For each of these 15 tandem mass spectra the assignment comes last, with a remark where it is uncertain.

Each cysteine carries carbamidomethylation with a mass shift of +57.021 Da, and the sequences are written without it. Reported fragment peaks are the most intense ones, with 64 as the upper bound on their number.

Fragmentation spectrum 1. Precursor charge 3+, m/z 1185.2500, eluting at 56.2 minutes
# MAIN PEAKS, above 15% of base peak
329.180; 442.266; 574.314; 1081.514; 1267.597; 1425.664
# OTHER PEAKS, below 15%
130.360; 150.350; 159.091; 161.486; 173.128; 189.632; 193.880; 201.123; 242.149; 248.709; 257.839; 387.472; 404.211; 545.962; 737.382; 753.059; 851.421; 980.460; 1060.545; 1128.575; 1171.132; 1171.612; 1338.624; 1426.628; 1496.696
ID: TVQIPITSENSTVGLSNTDVASAWTENYGLQEK picked at isotope +1 0.85; alternatively anything else 0.15
Monoisotopic mass: 3551.7268 Da | Backbone bonds with an ion: 13 of 32 | Taxon: Homo sapiens | Observed mass: 3552.728 Da (M+1 peak)
What each peak is: 159.091 (W immonium) | 173.128 (a_2) | 201.123 (b_2) | 242.149 (int QI) | 329.180 (b_3) | 404.211 (y_3) | 442.266 (b_4) | 574.314 (y_5) | 737.382 (y_6) | 851.421 (y_7) | 980.460 (y_8) | 1081.514 (y_9) | 1267.597 (y_10) | 1338.624 (y_11) | 1425.664 (y_12) | 1496.696 (y_13)

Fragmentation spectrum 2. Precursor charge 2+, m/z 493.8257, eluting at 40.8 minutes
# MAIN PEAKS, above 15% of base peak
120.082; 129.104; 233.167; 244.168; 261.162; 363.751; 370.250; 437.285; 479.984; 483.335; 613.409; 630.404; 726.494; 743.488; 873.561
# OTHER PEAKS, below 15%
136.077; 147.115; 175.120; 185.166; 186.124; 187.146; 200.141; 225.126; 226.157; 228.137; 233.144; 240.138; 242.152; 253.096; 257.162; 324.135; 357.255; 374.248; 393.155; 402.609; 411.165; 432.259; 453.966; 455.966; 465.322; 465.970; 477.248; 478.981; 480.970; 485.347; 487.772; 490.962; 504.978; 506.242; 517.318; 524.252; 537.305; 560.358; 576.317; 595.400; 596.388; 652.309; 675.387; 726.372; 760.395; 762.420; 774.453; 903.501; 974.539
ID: LFLQKLPK 0.99
Monoisotopic mass: 985.6324 Da | Precursor mass error: +4.5 ppm | Backbone bonds with an ion: 7 of 7 | Taxon: Homo sapiens | Observed mass: 985.637 Da
What each peak is: 120.082 (F immonium) | 129.104 (y_1-H2O) | 147.115 (y_1) | 226.157 (y_2-H2O) | 233.167 (a_2) | 242.152 (int LQ) | 244.168 (y_2) | 257.162 (int QK) | 261.162 (b_2) | 357.255 (y_3) | 363.751 (y_6^2+) | 370.250 (int LQK) | 374.248 (b_3) | 437.285 (y_7^2+) | 483.335 (int LQKL) | 485.347 (y_4) | 517.318 (int FLQK) | 596.388 (y_5-NH3) | 613.409 (y_5) | 630.404 (b_5) | 726.494 (y_6) | 743.488 (b_6) | 873.561 (y_7)

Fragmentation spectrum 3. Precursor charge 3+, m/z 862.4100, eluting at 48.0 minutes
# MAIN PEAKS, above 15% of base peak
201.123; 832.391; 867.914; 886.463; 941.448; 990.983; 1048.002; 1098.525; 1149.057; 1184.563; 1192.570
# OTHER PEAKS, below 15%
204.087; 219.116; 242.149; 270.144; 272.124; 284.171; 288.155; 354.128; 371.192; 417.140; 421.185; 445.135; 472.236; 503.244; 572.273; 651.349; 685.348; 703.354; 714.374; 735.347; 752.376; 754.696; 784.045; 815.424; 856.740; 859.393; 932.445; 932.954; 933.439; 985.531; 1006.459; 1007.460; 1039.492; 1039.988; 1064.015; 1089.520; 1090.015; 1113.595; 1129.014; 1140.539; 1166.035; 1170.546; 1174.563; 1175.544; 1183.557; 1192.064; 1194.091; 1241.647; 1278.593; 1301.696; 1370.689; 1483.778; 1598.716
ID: SLSTTNVFACSDRPTVIYSSNHK picked at isotope +1 0.90
Monoisotopic mass: 2583.2388 Da | Backbone bonds with an ion: 13 of 22 | Taxon: Homo sapiens | Observed mass: 2584.208 Da (M+1 peak)
What each peak is: 201.123 (b_2) | 270.144 (b_3-H2O) | 284.171 (y_2) | 288.155 (b_3) | 371.192 (b_4-H2O) | 472.236 (b_5-H2O) | 572.273 (y_5) | 651.349 (y_11^2+) | 685.348 (b_7-H2O) | 703.354 (b_7) | 735.347 (y_6) | 752.376 (y_13^2+) | 832.391 (y_14^2+) | 859.393 (y_15-NH3^2+) | 867.914 (y_15^2+) | 932.445 (y_16-H2O^2+) | 932.954 (y_16-H2O^2+ isotope) | 941.448 (y_16^2+) | 990.983 (y_17^2+) | 1039.492 (y_18-NH3^2+) | 1039.988 (y_18-NH3^2+ isotope) | 1048.002 (y_18^2+) | 1089.520 (y_19-H2O^2+) | 1090.015 (y_19-NH3^2+) | 1098.525 (y_19^2+) | 1140.539 (y_20-NH3^2+) | 1149.057 (y_20^2+) | 1183.557 (y_21-H2O^2+) | 1192.570 (y_21^2+) | 1301.696 (y_11)

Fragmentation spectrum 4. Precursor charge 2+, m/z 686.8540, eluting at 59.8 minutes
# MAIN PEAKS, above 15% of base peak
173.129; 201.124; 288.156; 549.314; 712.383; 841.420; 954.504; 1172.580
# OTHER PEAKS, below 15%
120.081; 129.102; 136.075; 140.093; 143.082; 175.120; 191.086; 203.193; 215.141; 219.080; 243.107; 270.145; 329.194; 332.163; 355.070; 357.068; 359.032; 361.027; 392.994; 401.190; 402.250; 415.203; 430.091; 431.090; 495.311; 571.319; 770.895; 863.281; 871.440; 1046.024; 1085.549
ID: TVSMLEYFINR 0.99
Monoisotopic mass: 1371.6857 Da | Precursor mass error: +5.7 ppm | Backbone bonds with an ion: 8 of 10 | Taxon: Homo sapiens | Observed mass: 1371.693 Da
What each peak is: 120.081 (F immonium) | 136.075 (Y immonium) | 173.129 (a_2) | 175.120 (y_1) | 191.086 (int SM-CO) | 201.124 (b_2) | 219.080 (int SM) | 270.145 (b_3-H2O) | 288.156 (b_3) | 332.163 (int SML) | 401.190 (b_4-H2O) | 402.250 (y_3) | 549.314 (y_4) | 712.383 (y_5) | 841.420 (y_6) | 954.504 (y_7) | 1085.549 (y_8) | 1172.580 (y_9)

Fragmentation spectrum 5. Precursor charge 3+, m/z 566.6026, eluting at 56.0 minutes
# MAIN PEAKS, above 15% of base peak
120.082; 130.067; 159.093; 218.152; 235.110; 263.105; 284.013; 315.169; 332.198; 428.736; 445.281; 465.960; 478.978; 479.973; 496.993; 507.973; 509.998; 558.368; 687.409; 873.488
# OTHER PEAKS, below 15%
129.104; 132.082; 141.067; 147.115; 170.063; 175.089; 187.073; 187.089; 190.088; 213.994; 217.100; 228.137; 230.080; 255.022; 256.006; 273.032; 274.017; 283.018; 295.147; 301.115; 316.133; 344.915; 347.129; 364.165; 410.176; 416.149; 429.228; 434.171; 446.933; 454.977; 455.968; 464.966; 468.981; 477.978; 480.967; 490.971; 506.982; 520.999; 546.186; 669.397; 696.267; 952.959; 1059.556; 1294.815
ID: DFFDNGEWEILNAK 0.99
Monoisotopic mass: 1696.7733 Da | Precursor mass error: +7.5 ppm | Backbone bonds with an ion: 11 of 13 | Taxon: Homo sapiens | Observed mass: 1696.786 Da
What each peak is: 120.082 (F immonium) | 129.104 (y_1-H2O) | 147.115 (y_1) | 159.093 (W immonium) | 187.073 (int GE) | 218.152 (y_2) | 228.137 (int LN) | 230.080 (int DN) | 235.110 (a_2) | 263.105 (b_2) | 295.147 (int FF) | 301.115 (int NGE) | 315.169 (y_3-NH3) | 316.133 (int EW) | 332.198 (y_3) | 410.176 (b_3) | 428.736 (y_7-NH3^2+) | 434.171 (int FDNG) | 445.281 (y_4) | 558.368 (y_5) | 669.397 (y_6-H2O) | 687.409 (y_6) | 696.267 (b_6) | 873.488 (y_7) | 1059.556 (y_9)

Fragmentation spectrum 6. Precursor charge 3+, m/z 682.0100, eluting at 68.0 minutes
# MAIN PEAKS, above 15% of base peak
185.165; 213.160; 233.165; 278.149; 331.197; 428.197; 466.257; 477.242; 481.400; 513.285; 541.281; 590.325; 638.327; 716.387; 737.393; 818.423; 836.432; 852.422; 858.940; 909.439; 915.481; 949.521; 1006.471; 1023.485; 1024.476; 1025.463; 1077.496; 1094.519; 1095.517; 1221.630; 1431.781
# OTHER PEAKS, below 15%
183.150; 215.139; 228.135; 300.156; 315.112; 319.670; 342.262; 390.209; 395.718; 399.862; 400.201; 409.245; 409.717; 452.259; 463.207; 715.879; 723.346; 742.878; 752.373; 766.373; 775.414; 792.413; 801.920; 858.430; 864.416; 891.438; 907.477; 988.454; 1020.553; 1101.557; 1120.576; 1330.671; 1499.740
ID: IPCGLPPTIAN(+0.98)GDFISTNR 0.95
Monoisotopic mass: 2043.0095 Da | Precursor mass error: -0.7 ppm | Backbone bonds with an ion: 12 of 18 | Taxon: Homo sapiens | Observed mass: 2043.008 Da
What each peak is: 183.150 (a_2) | 215.139 (int TI) | 300.156 (int IAN(+0.98)) | 315.112 (int PCG) | 390.209 (y_3) | 400.201 (a_4) | 409.245 (int LPPT) | 428.197 (b_4) | 477.242 (y_4) | 513.285 (a_5) | 541.281 (b_5) | 590.325 (y_5) | 638.327 (b_6) | 737.393 (y_6) | 752.373 (y_14^2+) | 818.423 (b_8-H2O) | 836.432 (b_8) | 852.422 (y_7) | 891.438 (y_8-H2O) | 909.439 (y_8) | 949.521 (b_9) | 1020.553 (b_10) | 1024.476 (y_9) | 1077.496 (y_10-H2O) | 1095.517 (y_10)

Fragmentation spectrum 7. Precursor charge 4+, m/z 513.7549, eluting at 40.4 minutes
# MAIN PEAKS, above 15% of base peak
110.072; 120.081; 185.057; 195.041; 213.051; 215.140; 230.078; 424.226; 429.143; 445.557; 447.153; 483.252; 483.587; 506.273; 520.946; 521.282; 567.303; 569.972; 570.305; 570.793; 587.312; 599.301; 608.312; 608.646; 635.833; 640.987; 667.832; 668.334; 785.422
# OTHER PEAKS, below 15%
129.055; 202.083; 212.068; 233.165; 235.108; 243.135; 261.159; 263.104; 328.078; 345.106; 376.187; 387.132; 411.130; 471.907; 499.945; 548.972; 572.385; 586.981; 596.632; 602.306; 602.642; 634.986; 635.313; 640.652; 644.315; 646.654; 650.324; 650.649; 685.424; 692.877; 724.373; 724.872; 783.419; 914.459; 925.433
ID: DNDFLLHGHRPPM(+15.99)PSFR 0.99
Monoisotopic mass: 2050.9796 Da | Precursor mass error: +5.3 ppm | Backbone bonds with an ion: 8 of 16 | Taxon: Homo sapiens | Observed mass: 2050.990 Da
What each peak is: 110.072 (H immonium) | 120.081 (F immonium) | 202.083 (a_2) | 212.068 (b_2-H2O) | 213.051 (b_2-NH3) | 230.078 (b_2) | 233.165 (int FL-CO) | 235.108 (int SF) | 261.159 (int FL) | 263.104 (int DF) | 328.078 (b_3-NH3) | 345.106 (b_3) | 376.187 (int DFL) | 445.557 (y_11^3+) | 483.252 (y_12^3+) | 483.587 (y_12^3+ isotope) | 506.273 (y_4) | 520.946 (y_13^3+) | 521.282 (y_13^3+ isotope) | 567.303 (y_10-CH4SO^2+) | 569.972 (y_14^3+) | 570.305 (y_14^3+ isotope) | 570.793 (y_9^2+) | 599.301 (y_10^2+) | 608.312 (y_15^3+) | 608.646 (y_15^3+ isotope) | 635.833 (y_11-CH4SO^2+) | 667.832 (y_11^2+) | 668.334 (y_11^2+ isotope) | 724.373 (y_12^2+) | 724.872 (y_12^2+ isotope) | 783.419 (y_7-CH4SO)

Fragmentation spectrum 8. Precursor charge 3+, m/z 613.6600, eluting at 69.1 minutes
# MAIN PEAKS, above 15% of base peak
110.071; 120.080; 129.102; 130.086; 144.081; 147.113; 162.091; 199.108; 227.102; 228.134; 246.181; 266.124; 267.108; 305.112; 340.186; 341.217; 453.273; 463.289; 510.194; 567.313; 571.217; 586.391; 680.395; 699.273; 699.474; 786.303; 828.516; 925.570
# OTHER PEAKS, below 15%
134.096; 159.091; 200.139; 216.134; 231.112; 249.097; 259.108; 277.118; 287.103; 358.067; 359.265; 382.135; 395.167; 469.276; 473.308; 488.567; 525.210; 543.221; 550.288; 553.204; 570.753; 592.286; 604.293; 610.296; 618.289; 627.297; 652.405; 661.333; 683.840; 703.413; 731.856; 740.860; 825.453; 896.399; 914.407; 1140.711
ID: (+42.01)-FDEHQSKPEILNLVK 0.99
Monoisotopic mass: 1837.9574 Da | Precursor mass error: +0.4 ppm | Backbone bonds with an ion: 14 of 14 | Taxon: Homo sapiens | Observed mass: 1837.958 Da
What each peak is: 110.071 (H immonium) | 120.080 (F immonium) | 129.102 (y_1-H2O) | 130.086 (y_1-NH3) | 147.113 (y_1) | 162.091 (a_1) | 199.108 (int PE-CO) | 200.139 (int LN-CO) | 216.134 (int SK) | 227.102 (int PE) | 228.134 (int LN) | 246.181 (y_2) | 249.097 (int EH-H2O) | 266.124 (int HQ) | 267.108 (int EH) | 277.118 (a_2) | 287.103 (b_2-H2O) | 305.112 (b_2) | 340.186 (int PEI) | 341.217 (int ILN) | 359.265 (y_3) | 382.135 (int DEH) | 395.167 (int EHQ) | 453.273 (int PEIL) | 463.289 (y_8^2+) | 469.276 (y_12^3+) | 473.308 (y_4) | 510.194 (int DEHQ) | 543.221 (a_4) | 553.204 (b_4-H2O) | 567.313 (int PEILN) | 570.753 (b_9^2+) | 571.217 (b_4) | 586.391 (y_5) | 618.289 (b_10-H2O^2+) | 627.297 (b_10^2+) | 680.395 (int PEILNL) | 683.840 (b_11^2+) | 699.273 (b_5) | 699.474 (y_6) | 703.413 (y_12^2+) | 731.856 (b_12-H2O^2+) | 740.860 (b_12^2+) | 786.303 (b_6) | 825.453 (y_14^2+) | 828.516 (y_7) | 896.399 (b_7-H2O) | 914.407 (b_7) | 925.570 (y_8) | 1140.711 (y_10)

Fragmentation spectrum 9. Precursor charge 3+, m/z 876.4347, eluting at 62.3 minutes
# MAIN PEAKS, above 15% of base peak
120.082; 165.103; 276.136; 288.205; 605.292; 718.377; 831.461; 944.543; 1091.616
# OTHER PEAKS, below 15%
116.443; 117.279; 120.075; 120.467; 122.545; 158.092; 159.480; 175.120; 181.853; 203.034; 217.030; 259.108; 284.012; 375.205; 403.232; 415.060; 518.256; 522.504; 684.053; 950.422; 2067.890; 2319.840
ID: FQVDMTLDADTANNFLLISDDLR 0.55; alternatively FQVDMTLDAN(+0.98)TANNFLLISDDLR 0.15; alternatively FQVDMTLDANTANN(+0.98)FLLISDDLR 0.15; alternatively FQVDMTLDANTAN(+0.98)NFLLISDDLR 0.05
Observed mass: 2626.282 Da
What each peak is, taking the likeliest candidate: 120.082 (F immonium) | 158.092 (y_1-NH3) | 175.120 (y_1) | 259.108 (b_2-NH3) | 276.136 (b_2) | 288.205 (y_2) | 375.205 (b_3) | 403.232 (y_3) | 518.256 (y_4) | 605.292 (y_5) | 718.377 (y_6) | 831.461 (y_7) | 944.543 (y_8) | 1091.616 (y_9)

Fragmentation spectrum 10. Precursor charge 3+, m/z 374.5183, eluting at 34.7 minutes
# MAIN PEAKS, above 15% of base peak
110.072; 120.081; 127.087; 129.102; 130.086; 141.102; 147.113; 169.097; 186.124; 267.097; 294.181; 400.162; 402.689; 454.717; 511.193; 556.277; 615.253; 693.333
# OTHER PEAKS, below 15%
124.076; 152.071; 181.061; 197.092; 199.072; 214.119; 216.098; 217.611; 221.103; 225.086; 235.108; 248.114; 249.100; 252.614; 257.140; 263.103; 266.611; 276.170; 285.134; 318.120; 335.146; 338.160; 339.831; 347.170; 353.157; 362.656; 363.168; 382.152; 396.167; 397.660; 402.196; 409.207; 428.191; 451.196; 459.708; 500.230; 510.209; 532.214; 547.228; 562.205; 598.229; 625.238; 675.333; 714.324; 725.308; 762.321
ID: NVSQHFDFK 0.99
Monoisotopic mass: 1120.5302 Da | Precursor mass error: +2.6 ppm | Backbone bonds with an ion: 6 of 8 | Taxon: Homo sapiens | Observed mass: 1120.533 Da
What each peak is: 110.072 (H immonium) | 120.081 (F immonium) | 129.102 (y_1-H2O) | 130.086 (y_1-NH3) | 147.113 (y_1) | 186.124 (a_2) | 197.092 (b_2-NH3) | 214.119 (b_2) | 216.098 (int SQ) | 235.108 (int FD-CO) | 257.140 (int HF-CO) | 263.103 (int FD) | 276.170 (y_2-H2O) | 285.134 (int HF) | 294.181 (y_2) | 335.146 (int SQH-H2O) | 347.170 (y_5^2+) | 353.157 (int SQH) | 400.162 (int HFD) | 402.196 (y_6-H2O^2+) | 402.689 (y_6-NH3^2+) | 409.207 (y_3) | 454.717 (y_7^2+) | 547.228 (int HFDF) | 556.277 (y_4) | 693.333 (y_5)

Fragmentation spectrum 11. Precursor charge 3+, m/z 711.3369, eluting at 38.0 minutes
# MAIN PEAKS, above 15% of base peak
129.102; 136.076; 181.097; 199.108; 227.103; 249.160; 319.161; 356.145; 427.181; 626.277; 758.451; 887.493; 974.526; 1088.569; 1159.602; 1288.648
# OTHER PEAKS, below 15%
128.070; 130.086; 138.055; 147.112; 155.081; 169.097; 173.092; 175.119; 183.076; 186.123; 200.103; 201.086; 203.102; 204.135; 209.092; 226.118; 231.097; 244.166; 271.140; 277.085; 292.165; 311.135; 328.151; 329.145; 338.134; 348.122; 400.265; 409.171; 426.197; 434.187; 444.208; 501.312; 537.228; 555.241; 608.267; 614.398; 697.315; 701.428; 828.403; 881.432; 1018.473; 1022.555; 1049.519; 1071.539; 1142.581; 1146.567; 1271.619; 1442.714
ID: (+42.01)-EAEAQAAMEANSEGSLTRPK 0.99
Monoisotopic mass: 2130.9852 Da | Precursor mass error: +1.7 ppm | Backbone bonds with an ion: 12 of 19 | Taxon: Homo sapiens | Observed mass: 2130.989 Da
What each peak is: 129.102 (y_1-H2O) | 130.086 (y_1-NH3) | 147.112 (y_1) | 244.166 (y_2) | 271.140 (int AQA) | 311.135 (int EAQ-H2O) | 329.145 (int EAQ) | 400.265 (y_3) | 501.312 (y_4) | 614.398 (y_5) | 701.428 (y_6) | 758.451 (y_7) | 887.493 (y_8) | 974.526 (y_9) | 1071.539 (y_10-NH3) | 1088.569 (y_10) | 1142.581 (y_11-NH3) | 1159.602 (y_11) | 1271.619 (y_12-NH3) | 1288.648 (y_12)

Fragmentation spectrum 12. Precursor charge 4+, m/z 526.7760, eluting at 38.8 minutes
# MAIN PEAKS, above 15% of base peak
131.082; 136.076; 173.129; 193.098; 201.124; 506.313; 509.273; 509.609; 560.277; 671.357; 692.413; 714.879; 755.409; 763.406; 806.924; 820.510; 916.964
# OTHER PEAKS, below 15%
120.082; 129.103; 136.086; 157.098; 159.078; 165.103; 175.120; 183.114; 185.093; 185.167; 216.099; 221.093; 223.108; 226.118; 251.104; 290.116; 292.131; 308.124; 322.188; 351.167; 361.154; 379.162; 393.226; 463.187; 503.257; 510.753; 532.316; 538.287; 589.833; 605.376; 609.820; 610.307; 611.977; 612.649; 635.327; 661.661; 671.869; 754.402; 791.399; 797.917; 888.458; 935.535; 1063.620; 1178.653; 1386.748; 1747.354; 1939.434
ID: LSAGYSPSYDKDKSVLAFR 0.99
Monoisotopic mass: 2103.0637 Da | Precursor mass error: +5.3 ppm | Backbone bonds with an ion: 17 of 18 | Taxon: Homo sapiens | Observed mass: 2103.075 Da
What each peak is: 120.082 (F immonium) | 131.082 (int SA-CO) | 136.076 (Y immonium) | 157.098 (int SP-CO) | 159.078 (int SA) | 173.129 (a_2) | 175.120 (y_1) | 183.114 (b_2-H2O) | 185.093 (int SP) | 193.098 (int GY-CO) | 201.124 (b_2) | 216.099 (int SAG) | 221.093 (int GY) | 223.108 (int YS-CO) | 251.104 (int YS) | 290.116 (int GYS-H2O) | 292.131 (int AGY) | 308.124 (int GYS) | 322.188 (y_2) | 379.162 (int SAGY) | 393.226 (y_3) | 463.187 (int PSYD) | 506.313 (y_4) | 509.273 (y_13^3+) | 509.609 (y_13^3+ isotope) | 532.316 (y_9^2+) | 538.287 (y_14^3+) | 589.833 (y_10^2+) | 605.376 (y_5) | 635.327 (y_17^3+) | 671.357 (y_11^2+) | 692.413 (y_6) | 714.879 (y_12^2+) | 754.402 (y_13-H2O^2+) | 763.406 (y_13^2+) | 797.917 (y_14-H2O^2+) | 806.924 (y_14^2+) | 820.510 (y_7) | 888.458 (y_15^2+) | 916.964 (y_16^2+) | 935.535 (y_8) | 1063.620 (y_9) | 1178.653 (y_10)

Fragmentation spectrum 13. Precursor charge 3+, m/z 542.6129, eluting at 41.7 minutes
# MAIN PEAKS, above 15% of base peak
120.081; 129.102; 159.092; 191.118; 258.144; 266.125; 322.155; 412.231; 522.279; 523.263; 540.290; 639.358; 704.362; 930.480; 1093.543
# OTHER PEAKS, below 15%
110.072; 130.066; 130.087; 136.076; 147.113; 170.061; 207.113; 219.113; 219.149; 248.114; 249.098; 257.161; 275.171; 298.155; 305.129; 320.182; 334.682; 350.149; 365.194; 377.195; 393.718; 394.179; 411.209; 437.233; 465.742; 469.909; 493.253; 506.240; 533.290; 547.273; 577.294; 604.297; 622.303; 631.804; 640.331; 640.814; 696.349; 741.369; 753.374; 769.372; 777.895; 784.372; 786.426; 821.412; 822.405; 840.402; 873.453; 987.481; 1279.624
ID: AFKWYGSFVQHQK 0.99
Monoisotopic mass: 1624.8150 Da | Precursor mass error: +1.1 ppm | Backbone bonds with an ion: 12 of 12 | Taxon: Homo sapiens | Observed mass: 1624.817 Da
What each peak is: 110.072 (H immonium) | 120.081 (F immonium) | 129.102 (y_1-H2O) | 130.087 (y_1-NH3) | 136.076 (Y immonium) | 147.113 (y_1) | 159.092 (W immonium) | 191.118 (a_2) | 219.113 (b_2) | 257.161 (y_2-H2O) | 258.144 (y_2-NH3) | 266.125 (int QH) | 275.171 (y_2) | 320.182 (y_5^2+) | 322.155 (int WY-CO) | 350.149 (int WY) | 365.194 (int VQH) | 377.195 (b_6^2+) | 393.718 (y_6^2+) | 412.231 (y_3) | 437.233 (y_7^2+) | 465.742 (y_8^2+) | 469.909 (y_11^3+) | 493.253 (int VQHQ) | 522.279 (y_4-H2O) | 523.263 (y_4-NH3) | 533.290 (b_4) | 540.290 (y_4) | 547.273 (y_9^2+) | 631.804 (y_10-NH3^2+) | 639.358 (y_5) | 696.349 (b_5) | 704.362 (y_11^2+) | 753.374 (b_6) | 777.895 (y_12^2+) | 786.426 (y_6) | 840.402 (b_7) | 873.453 (y_7) | 930.480 (y_8) | 987.481 (b_8) | 1093.543 (y_9) | 1279.624 (y_10)

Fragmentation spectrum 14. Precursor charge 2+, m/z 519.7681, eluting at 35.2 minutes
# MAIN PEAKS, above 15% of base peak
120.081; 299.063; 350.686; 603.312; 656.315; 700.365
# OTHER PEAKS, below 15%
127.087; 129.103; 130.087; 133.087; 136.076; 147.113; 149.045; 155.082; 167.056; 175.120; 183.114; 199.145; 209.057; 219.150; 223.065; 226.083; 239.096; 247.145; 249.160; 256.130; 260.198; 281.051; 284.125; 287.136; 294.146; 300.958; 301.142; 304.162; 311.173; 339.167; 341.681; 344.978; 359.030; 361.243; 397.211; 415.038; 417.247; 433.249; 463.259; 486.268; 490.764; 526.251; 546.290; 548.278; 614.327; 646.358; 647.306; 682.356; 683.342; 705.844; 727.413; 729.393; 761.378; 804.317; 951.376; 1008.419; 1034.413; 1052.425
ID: (-17.03)-QNIPGEIER 0.99
Monoisotopic mass: 1037.5142 Da | Precursor mass error: +7.2 ppm | Backbone bonds with an ion: 7 of 8 | Taxon: Homo sapiens | Observed mass: 1037.522 Da
What each peak is: 127.087 (int PG-CO) | 155.082 (int PG) | 175.120 (y_1) | 209.057 (b_2-NH3) | 226.083 (b_2) | 284.125 (int PGE) | 287.136 (y_2-NH3) | 304.162 (y_2) | 311.173 (a_3) | 339.167 (b_3) | 341.681 (y_6-H2O^2+) | 350.686 (y_6^2+) | 397.211 (int IPGE) | 417.247 (y_3) | 526.251 (int PGEIE) | 546.290 (y_4) | 603.312 (y_5) | 682.356 (y_6-H2O) | 683.342 (y_6-NH3) | 700.365 (y_6)

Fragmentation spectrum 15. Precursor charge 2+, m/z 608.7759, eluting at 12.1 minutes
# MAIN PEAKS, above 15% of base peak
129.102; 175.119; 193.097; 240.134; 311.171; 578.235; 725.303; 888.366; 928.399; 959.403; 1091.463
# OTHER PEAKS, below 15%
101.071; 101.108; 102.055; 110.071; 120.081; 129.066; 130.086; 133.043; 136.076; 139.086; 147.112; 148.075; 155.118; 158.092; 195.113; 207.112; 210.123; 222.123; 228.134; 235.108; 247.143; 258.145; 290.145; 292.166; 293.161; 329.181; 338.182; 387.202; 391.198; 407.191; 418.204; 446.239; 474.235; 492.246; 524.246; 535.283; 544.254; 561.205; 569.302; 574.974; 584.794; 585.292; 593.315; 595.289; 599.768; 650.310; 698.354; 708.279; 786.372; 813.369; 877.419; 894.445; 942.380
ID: EKAYFCQDR 0.99
Monoisotopic mass: 1215.5343 Da | Precursor mass error: +2.5 ppm | Backbone bonds with an ion: 8 of 8 | Taxon: Homo sapiens | Observed mass: 1215.537 Da
What each peak is: 101.071 (Q immonium) | 101.108 (K immonium) | 102.055 (a_1) | 120.081 (F immonium) | 133.043 (C(cam) immonium) | 136.076 (Y immonium) | 158.092 (y_1-NH3) | 175.119 (y_1) | 207.112 (int AY-CO) | 235.108 (int AY) | 240.134 (b_2-H2O) | 258.145 (b_2) | 290.145 (y_2) | 311.171 (b_3-H2O) | 329.181 (b_3) | 418.204 (y_3) | 474.235 (b_4-H2O) | 492.246 (b_4) | 544.254 (y_8^2+) | 561.205 (y_4-NH3) | 578.235 (y_4) | 599.768 (p-H2O^2+) | 708.279 (y_5-NH3) | 725.303 (y_5) | 888.366 (y_6) | 942.380 (y_7-NH3) | 959.403 (y_7)

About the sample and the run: Sample origin: Homo sapiens. Digestion of the proteins employed trypsin. Fragmentation mode: HCD.